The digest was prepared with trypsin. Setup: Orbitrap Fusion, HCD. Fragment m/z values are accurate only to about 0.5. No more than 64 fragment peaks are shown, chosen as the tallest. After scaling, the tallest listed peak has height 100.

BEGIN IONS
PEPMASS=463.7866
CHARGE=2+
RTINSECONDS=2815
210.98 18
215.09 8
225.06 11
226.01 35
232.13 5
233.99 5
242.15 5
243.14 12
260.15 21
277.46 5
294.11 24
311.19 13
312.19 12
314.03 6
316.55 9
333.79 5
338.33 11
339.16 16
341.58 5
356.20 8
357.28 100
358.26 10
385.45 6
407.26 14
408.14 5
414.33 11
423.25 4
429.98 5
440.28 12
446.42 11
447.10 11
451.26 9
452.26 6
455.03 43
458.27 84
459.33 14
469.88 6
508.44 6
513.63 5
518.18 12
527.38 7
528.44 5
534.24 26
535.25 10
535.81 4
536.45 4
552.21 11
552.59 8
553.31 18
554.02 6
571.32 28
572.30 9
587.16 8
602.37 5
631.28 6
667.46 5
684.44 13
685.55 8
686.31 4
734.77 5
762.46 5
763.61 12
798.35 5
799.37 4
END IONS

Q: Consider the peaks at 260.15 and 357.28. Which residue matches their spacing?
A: Delta = 97.13; match: proline (P) (residue mass 97.05).

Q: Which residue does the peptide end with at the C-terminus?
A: Lysine, symbol K.

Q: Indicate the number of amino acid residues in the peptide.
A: A total of 8 residues.

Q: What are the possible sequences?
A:
1. QNLLTPLK, probability 99%

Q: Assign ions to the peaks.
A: 260.15 [y2], 357.28 [y3], 458.27 [y4], 571.32 [y5], 684.44 [y6], 243.14 [b2], 356.20 [b3], 242.15 [y2-H2O], 440.28 [y4-H2O], 225.06 [b2-H2O], 226.01 [b2-NH3], 339.16 [b3-NH3], 451.26 [b4-H2O], 552.21 [b5-H2O], 762.46 [b7-H2O], 215.09 [a2], 553.31 [b5-NH3 or y5-H2O], 455.03 [precursor-H2O^2], 358.26 [y3 iso1], 459.33 [y4 iso1], 572.30 [y5 iso1]

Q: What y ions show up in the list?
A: y2, y3, y4, y5 and y6.

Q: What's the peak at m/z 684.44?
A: The ion y6 gives the peak at m/z 684.44; it corresponds to the last 6 residues (LLTPLK), charge 1+.

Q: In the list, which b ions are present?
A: b2 and b3.

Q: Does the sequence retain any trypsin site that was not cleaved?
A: No site was missed.